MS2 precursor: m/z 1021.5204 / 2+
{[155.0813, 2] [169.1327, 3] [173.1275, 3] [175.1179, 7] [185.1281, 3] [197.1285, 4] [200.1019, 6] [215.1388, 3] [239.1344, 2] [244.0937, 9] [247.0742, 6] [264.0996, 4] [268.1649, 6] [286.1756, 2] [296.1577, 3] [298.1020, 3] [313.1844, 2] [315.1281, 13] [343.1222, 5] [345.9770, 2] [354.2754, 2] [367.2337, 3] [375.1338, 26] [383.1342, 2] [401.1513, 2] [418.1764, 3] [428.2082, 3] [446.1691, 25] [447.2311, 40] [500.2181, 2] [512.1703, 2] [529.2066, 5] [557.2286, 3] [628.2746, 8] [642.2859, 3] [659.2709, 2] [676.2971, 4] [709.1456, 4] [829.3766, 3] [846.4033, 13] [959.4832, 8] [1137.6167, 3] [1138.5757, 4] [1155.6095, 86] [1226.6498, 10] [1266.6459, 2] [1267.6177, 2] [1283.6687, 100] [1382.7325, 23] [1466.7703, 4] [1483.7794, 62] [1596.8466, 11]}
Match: MDQAITVGAPVIGLNDSGGAR
Probability: 0.99
Modified residues: none
Elemental formula: C85H144N26O30S
Theoretical neutral mass: 2041.0262 Da
Precursor error: +0.0 ppm
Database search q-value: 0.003
Neutral mass: 2041.026 Da
Stretches of unproven order: M1-D2, P10-V11, G13-L14, N15-D16, S17-A20
Marked peaks:
* 169.13 = int PV-CO
* 175.12 = y1
* 185.13 = int AI
* 197.13 = int PV
* 200.10 = int QA
* 215.14 = int IT
* 244.09 = int DQ
* 247.07 = b2
* 268.16 = int APV
* 286.18 = int AIT
* 313.18 = int QAI
* 315.13 = int DQA
* 367.23 = int PVIG
* 375.13 = b3
* 418.18 = a4
* 446.17 = b4
* 447.23 = y5
* 642.29 = b6-H2O
* 659.27 = y7-NH3
* 676.30 = y7
* 829.38 = y9-NH3
* 846.40 = y9
* 959.48 = y10
* 1138.58 = y12-NH3
* 1155.61 = y12
* 1226.65 = y13
* 1266.65 = y14-NH3
* 1283.67 = y14
* 1382.73 = y15
* 1466.77 = y16-NH3
* 1483.78 = y16
* 1596.85 = y17

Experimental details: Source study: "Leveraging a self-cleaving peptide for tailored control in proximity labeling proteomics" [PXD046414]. Organism of origin: Homo sapiens. Conditions of this sample: material: cells; extract: streptavidin pull-down of biotinylated proteins. Protease: trypsin. Tandem mass spectra were obtained on Q Exactive HF. Fragments with a clear isotope pattern were recalculated as singly charged ions.